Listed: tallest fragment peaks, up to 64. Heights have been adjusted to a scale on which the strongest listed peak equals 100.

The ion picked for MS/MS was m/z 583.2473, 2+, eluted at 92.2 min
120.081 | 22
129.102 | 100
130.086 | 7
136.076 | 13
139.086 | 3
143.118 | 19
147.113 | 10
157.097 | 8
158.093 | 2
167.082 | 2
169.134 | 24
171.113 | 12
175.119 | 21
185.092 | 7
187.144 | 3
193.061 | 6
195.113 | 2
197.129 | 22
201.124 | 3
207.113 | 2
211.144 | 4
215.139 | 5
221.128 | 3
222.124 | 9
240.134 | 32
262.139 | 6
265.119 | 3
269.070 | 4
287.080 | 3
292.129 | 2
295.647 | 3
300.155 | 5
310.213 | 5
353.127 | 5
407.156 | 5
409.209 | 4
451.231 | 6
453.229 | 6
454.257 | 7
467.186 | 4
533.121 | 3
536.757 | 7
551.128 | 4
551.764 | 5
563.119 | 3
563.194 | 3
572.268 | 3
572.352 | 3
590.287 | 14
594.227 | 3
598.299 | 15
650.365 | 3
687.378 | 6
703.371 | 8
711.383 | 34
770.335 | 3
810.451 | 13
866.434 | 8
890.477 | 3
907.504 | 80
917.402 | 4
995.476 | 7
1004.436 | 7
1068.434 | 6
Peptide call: PSFM(ox)DYFDK
Reliability: 90%
Chemical formula: C54H72N10O17S; Monoisotopic mass: 1164.4798 Da; Share of listed intensity explained: 31%; Cleavages seen: 6 of 8; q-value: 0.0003; Protein: Serine/threonine-protein kinase 3 (STK3, Q13188); Taxon: Homo sapiens; Precursor neutral mass: 1164.480 Da; Order not fixed by the main ion series: F3-D5
Matched peaks: 129.10 (y1-H2O) | 120.08 (imm F) | 136.08 (imm Y) | 147.11 (y1) | 157.10 (a2) | 1004.44 (y8-CH4SO) | 130.09 (y1-NH3) | 185.09 (b2) | 262.14 (y2) | 1068.43 (y8) | 409.21 (y3) | 917.40 (y7-CH4SO) | 572.27 (y4) | 594.23 (b5) | 770.34 (y6-CH4SO) | 167.08 (b2-H2O)

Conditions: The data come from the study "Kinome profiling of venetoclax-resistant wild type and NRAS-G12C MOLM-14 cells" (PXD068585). The sample was sourced from Homo sapiens. The sample: strain: MOLM-14; material: cells; genotype: NRAS G12C; extract: multiplexed kinase inhibitor bead enrichment. Digested with trypsin. These are HCD spectra acquired on Q Exactive HF.